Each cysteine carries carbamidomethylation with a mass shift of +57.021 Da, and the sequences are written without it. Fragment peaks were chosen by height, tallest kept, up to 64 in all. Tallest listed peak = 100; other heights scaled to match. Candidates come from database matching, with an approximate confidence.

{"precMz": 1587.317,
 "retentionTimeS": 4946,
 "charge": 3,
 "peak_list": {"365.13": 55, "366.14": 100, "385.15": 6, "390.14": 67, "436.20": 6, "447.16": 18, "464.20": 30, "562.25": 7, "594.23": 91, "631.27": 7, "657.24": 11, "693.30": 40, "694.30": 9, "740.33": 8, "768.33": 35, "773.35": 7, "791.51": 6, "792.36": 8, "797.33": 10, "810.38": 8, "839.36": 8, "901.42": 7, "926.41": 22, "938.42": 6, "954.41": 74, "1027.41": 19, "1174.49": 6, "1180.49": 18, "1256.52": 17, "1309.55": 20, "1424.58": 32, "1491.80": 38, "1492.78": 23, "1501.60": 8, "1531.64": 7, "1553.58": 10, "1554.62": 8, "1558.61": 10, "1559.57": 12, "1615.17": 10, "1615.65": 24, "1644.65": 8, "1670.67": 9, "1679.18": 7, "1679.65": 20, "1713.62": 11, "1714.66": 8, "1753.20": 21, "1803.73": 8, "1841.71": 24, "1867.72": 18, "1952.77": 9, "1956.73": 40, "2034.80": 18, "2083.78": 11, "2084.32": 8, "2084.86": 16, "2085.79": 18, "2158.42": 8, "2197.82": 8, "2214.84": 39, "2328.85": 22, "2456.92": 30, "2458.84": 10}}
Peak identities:
m/z 390.14: y3 +CPN
m/z 447.16: y4 +G
m/z 594.23: y5 +F
m/z 693.30: y6 +V
m/z 792.36: y7 +V
m/z 1256.52: y11
m/z 1531.64: y14 +GAF
m/z 631.27: b5
m/z 768.33: b6 +H
m/z 954.41: b7 +W
m/z 1180.49: b9 +PE
m/z 1309.55: b10 +E
m/z 1424.58: b11 +D
m/z 1713.62: b13 +EC
m/z 1841.71: b14 +Q
m/z 1956.73: b15 +D
m/z 2085.79: b16 +E
m/z 2214.84: b17 +E
m/z 2328.85: b18 +N
m/z 2456.92: b19 +Q
m/z 1558.61: b24²⁺
m/z 1679.18: b27²⁺ +LGA
m/z 1867.72: b30²⁺ +FTE
m/z 385.15: b3-H2O
m/z 2197.82: b17-NH3
m/z 1670.67: b27-NH3²⁺
m/z 365.13: internal-FGC
m/z 464.20: internal-VFGC
Possible sequences:
1. DTWVEHWPEEDECQDEENQKQCQDLGAFTESM(+15.99)VVFGCPN [very strong]
Formula: C200H287N53O75S4; Calculated mass: 4758.9156 Da; Bond coverage: 23 of 38; Protein: Complement C3 (C3, P01024); Position in protein: 1625-1663; Observed mass: 4758.929 Da

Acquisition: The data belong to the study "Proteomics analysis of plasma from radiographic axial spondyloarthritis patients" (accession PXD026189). Species of origin: Homo sapiens. The sample: material: depleted plasma; time: baseline; treatment: none (pre-treatment); clinical group: axial spondyloarthritis, non-responder. Peptides were generated by digestion with trypsin. Recorded on Q Exactive HF.